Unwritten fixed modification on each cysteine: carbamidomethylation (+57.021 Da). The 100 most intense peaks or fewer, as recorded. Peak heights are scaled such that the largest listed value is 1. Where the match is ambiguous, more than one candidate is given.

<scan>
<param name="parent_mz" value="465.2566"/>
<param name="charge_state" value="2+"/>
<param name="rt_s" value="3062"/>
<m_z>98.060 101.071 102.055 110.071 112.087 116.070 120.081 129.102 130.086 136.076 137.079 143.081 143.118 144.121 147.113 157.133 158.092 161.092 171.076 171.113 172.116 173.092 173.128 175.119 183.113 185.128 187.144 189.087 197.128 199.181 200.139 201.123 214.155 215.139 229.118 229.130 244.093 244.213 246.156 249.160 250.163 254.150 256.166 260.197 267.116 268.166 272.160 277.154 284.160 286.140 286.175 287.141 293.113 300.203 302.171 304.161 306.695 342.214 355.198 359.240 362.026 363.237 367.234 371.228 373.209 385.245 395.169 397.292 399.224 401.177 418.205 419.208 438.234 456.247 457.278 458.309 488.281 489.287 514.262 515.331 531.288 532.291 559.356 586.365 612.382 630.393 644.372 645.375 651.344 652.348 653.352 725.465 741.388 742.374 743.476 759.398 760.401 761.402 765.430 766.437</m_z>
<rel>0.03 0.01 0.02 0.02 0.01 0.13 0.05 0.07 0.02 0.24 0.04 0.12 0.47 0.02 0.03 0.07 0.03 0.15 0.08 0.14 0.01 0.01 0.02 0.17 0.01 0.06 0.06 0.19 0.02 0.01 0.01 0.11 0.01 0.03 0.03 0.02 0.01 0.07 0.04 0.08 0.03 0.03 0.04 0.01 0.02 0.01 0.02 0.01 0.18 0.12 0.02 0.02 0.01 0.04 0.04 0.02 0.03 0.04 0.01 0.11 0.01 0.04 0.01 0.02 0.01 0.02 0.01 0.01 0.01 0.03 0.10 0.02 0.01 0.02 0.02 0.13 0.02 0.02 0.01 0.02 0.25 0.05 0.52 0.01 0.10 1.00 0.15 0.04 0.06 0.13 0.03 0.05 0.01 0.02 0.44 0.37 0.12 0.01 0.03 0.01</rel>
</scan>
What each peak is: 102.055 -> immonium E | 112.087 -> immonium R-NH3 | 143.118 -> a2 | 144.121 -> a2 isotope | 158.092 -> y1-NH3 | 171.113 -> b2 | 172.116 -> b2 isotope | 175.119 -> y1 | 286.140 -> b3 | 287.141 -> b3 isotope | 304.161 -> y2 | 371.228 -> a4 | 399.224 -> b4 | 401.177 -> y3-NH3 | 418.205 -> y3 | 419.208 -> y3 isotope | 456.247 -> precursor-H2O++ | 514.262 -> y4-NH3 | 531.288 -> y4 | 532.291 -> y4 isotope | 644.372 -> y5 | 645.375 -> y5 isotope | 741.388 -> y6-H2O | 742.374 -> y6-NH3 | 759.398 -> y6 | 760.401 -> y6 isotope | 761.402 -> y6 2nd isotope
Sequences that fit:
  GLDIINER (99%)
Modifications: none; Chemical formula: C39H68N12O14; Calculated mass: 928.4978 Da; Share of listed intensity explained: 30%; Cleavages seen: 6 of 7; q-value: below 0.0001; Source protein: Rho guanine nucleotide exchange factor, putative (EHI_039480, C4M8C8); Organism: Entamoeba histolytica; Neutral mass: 928.499 Da; Residues whose order the peaks leave open: G1-L2

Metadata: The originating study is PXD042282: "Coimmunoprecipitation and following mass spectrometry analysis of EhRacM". The sample originates from Entamoeba histolytica HM-1:IMSS. Proteolysis: trypsin. Recorded on Orbitrap Fusion Lumos.